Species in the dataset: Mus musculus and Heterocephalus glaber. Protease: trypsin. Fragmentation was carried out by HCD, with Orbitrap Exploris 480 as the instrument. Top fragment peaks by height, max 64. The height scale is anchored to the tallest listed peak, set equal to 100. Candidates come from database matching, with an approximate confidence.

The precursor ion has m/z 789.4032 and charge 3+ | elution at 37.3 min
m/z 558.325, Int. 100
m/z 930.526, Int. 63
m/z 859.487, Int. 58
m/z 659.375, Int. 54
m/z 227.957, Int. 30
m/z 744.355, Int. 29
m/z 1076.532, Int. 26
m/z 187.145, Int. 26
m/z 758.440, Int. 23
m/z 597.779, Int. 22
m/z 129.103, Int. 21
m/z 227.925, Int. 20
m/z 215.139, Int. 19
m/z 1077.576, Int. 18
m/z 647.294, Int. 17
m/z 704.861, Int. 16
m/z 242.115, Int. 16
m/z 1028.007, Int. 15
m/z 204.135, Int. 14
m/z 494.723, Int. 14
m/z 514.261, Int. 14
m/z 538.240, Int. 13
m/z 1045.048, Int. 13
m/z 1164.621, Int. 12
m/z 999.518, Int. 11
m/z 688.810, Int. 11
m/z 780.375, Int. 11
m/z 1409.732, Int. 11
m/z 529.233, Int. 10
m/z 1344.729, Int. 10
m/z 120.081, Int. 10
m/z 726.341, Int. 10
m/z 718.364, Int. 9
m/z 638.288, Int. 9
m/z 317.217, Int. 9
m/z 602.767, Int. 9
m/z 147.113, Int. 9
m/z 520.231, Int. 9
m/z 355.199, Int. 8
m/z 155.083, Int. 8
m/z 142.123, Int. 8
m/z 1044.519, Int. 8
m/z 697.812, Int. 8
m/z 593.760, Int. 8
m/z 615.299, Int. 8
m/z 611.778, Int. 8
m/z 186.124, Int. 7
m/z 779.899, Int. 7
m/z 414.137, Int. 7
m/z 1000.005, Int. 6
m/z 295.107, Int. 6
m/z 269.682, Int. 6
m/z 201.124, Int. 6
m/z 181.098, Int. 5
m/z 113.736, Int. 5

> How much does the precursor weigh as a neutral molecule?
The calculation (m/z − 1.00728) × 3 returns 2365.188 Da.

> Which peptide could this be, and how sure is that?
1) LTPGSSGKTEPM[+15.9949]SFATVTPGSLGK (0.99)

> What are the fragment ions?
147.113 -> y1 | 204.135 -> y2 | 317.217 -> y3 | 558.325 -> y6 | 659.375 -> y7 | 758.440 -> y8 | 859.487 -> y9 | 930.526 -> y10 | 1164.621 -> y12 | 704.861 -> y14^2 | 1028.007 -> y21^2 | 1076.532 -> y22^2 | 215.139 -> b2 | 129.103 -> y1-H2O | 186.124 -> y2-H2O | 187.145 -> a2 | 155.083 -> internal PG | 201.124 -> internal TV | 242.115 -> internal PGS | 355.199 -> internal VTPG | 514.261 -> internal PGSSGK | 120.081 -> Imm-F

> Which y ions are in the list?
y1, y2, y3, y6, y7, y8, y9, y10, y12, y14, y21 and y22.

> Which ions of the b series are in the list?
b2.

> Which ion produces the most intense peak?
m/z 558.325 is due to y6, that is, the last 6 residues (PGSLGK), charge 1+.

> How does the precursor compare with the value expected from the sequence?
We calculate m/z 789.4018, so the error is +1.8 ppm.